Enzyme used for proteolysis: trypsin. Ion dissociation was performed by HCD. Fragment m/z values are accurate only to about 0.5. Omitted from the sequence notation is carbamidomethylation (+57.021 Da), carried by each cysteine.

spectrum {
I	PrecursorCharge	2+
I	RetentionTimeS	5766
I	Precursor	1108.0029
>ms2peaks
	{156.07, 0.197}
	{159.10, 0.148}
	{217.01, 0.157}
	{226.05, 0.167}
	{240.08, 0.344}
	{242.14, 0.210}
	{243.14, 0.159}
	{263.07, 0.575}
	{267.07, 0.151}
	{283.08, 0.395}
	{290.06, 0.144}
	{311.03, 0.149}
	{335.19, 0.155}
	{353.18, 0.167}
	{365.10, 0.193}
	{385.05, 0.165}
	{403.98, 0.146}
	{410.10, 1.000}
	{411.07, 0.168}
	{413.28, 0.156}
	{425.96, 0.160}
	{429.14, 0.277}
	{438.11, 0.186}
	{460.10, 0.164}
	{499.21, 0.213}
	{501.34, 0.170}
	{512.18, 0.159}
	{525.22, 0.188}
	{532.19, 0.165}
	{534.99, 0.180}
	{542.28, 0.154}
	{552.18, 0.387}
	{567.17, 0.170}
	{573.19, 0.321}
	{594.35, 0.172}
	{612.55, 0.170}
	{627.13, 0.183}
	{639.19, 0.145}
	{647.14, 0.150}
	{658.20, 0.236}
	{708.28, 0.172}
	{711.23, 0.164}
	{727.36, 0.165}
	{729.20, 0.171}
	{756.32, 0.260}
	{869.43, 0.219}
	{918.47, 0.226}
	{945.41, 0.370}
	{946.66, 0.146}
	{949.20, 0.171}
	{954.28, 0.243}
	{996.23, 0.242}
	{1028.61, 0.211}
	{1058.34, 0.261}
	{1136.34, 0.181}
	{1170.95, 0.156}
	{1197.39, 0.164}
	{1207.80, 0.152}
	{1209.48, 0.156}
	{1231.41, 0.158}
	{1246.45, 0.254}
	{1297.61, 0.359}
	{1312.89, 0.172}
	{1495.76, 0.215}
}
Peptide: FDFYFPTPAALCNEIWSH
Estimated confidence: 0.99
Formula: C106H139N23O28S
Monoisotopic mass: 2213.9881 Da
Bond coverage: 10 of 17
Measured neutral mass: 2213.991 Da
Stretches of unproven order: F1-D2, P6-T7, P8-A10, C12-E14, W16-S17
Fragment ions: 156.07 y1 +H, 429.14 y3 +WS, 542.28 y4 +I, 945.41 y7 +CNE, 1058.34 y8 +L, 1297.61 y11 +PAA, 1495.76 y13 +PT, 263.07 b2 +FD, 410.10 b3 +F, 573.19 b4 +Y, 918.47 b7 +FPT, 226.05 y2-NH3, 525.22 y4-NH3, 159.10 W immonium, 411.07 b3 M+1